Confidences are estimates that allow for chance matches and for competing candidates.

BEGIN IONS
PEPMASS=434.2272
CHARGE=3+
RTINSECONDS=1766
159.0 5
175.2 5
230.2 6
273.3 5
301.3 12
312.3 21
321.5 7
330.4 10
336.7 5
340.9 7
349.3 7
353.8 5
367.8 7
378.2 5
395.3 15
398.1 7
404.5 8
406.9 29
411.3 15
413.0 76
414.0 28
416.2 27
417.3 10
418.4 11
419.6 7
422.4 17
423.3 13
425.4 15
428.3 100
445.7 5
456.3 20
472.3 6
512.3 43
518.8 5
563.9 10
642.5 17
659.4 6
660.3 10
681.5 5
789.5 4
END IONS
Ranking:
  [+229.1629]-PEWM[+15.9949]TVHR, firm, 99%
Modifications: a TMT 6/10/11-plex tag on the N-terminus and oxidation on M4
Calculated mass: 1299.6597 Da
Mass error: +0.1 ppm
Intensity explained: 29%
Backbone bonds with an ion: 6 of 7
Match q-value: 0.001
Source protein: Chromodomain-helicase-DNA-binding protein 3 (CHD3, Q12873)
Residues: 628-635
Species: Homo sapiens
Residues whose order the peaks leave open: P1-E2
Assigned peaks:
512.3	y4
312.3	y2
456.3	b2
642.5	b3
395.3	b4²⁺
411.3	y3
330.4	y5²⁺
563.9	b7²⁺
659.4	y5
445.7	b5²⁺
175.2	y1
159.0	imm. W
789.5	b4

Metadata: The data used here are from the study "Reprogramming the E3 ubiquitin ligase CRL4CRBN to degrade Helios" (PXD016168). Organism: Homo sapiens. Peptides were produced with trypsin as the protease. The mass spectrometer used was Orbitrap Fusion Lumos, with CID as the fragmentation method. Fragment masses are of low resolution, good to about 0.5 m/z.